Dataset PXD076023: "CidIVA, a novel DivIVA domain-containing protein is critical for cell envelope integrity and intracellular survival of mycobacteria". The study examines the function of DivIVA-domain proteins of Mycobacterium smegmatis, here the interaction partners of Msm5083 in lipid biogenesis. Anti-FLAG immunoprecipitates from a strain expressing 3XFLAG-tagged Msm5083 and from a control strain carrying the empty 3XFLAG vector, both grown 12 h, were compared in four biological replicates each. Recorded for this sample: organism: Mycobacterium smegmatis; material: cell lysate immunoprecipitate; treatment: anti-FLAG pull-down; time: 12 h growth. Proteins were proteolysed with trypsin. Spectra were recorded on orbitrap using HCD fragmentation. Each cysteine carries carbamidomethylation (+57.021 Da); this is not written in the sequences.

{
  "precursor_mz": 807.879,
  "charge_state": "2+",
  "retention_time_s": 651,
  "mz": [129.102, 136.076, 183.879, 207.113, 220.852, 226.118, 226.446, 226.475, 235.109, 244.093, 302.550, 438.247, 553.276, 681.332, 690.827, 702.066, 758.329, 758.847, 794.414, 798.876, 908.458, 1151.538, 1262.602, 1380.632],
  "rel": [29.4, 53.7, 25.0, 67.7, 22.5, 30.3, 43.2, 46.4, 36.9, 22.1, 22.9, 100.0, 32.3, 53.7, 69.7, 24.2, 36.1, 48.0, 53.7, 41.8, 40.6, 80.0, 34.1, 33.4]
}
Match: AYTQDQNLQDGPHK (99%)
Mods: none | Calculated monoisotopic mass: 1613.7434 Da | Share of listed intensity explained: 68% | Bond coverage: 7 of 13 | Peptide ends: one end was not made by the enzyme | Order not shown by the fragments: A1-Y2, T3-Q4, D5-Q6, G11-K14
Peak labels: y1-H2O at 129.102, immonium Y at 136.076, a2 at 207.113, b2 at 235.109, internal QD at 244.093, y4 at 438.247, y5 at 553.276, y6 at 681.332, y12++ at 690.827, y7 at 794.414, p-H2O++ at 798.876, y8 at 908.458, y10 at 1151.538, y12 at 1380.632